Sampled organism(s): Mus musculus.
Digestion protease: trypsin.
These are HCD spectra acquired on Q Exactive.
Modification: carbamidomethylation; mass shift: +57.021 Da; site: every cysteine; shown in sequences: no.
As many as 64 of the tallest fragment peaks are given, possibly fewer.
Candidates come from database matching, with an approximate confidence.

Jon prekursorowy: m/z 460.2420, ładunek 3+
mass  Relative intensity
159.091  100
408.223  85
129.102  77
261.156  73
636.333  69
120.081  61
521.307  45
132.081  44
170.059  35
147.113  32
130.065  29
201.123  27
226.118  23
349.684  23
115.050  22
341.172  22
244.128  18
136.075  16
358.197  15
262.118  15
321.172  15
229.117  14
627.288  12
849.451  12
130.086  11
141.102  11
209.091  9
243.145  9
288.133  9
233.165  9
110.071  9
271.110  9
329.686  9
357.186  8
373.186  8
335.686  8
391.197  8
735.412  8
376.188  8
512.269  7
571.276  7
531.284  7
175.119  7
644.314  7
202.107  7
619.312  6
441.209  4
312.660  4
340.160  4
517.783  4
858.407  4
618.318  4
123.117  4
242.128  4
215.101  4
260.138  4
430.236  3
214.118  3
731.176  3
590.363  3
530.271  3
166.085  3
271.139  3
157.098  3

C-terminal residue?
Lysine, i.e. K.

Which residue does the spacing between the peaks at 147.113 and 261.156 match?
Observed difference: 114.043. Matching residue: asparagine (N). Residue mass: 114.043.

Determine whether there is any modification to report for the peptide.
Yes. The peptide carries the following: a diglycine remnant of ubiquitin on K3.

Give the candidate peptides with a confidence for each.
WTK(gg)NVDIFNK (very strong, 99%)

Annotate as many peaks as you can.
imm. F (120.081); y1-18 (129.102); y1-17 (130.086); y1 (147.113); imm. W (159.091); int DI-28 (201.123); int NV (214.118); int VD (215.101); int DI (229.117); y2-18 (243.145); y2-17 (244.128); a2 (260.138); y2 (261.156); int FN (262.118); b2 (288.133); int K(gg)N (357.186); int DIF (376.188); y3-17 (391.197); y3 (408.223); y4 (521.307); b3 (530.271); y5-18 (618.318); y5-17 (619.312); b4-17 (627.288); y5 (636.333); b4 (644.314); y7 (849.451); b6 (858.407)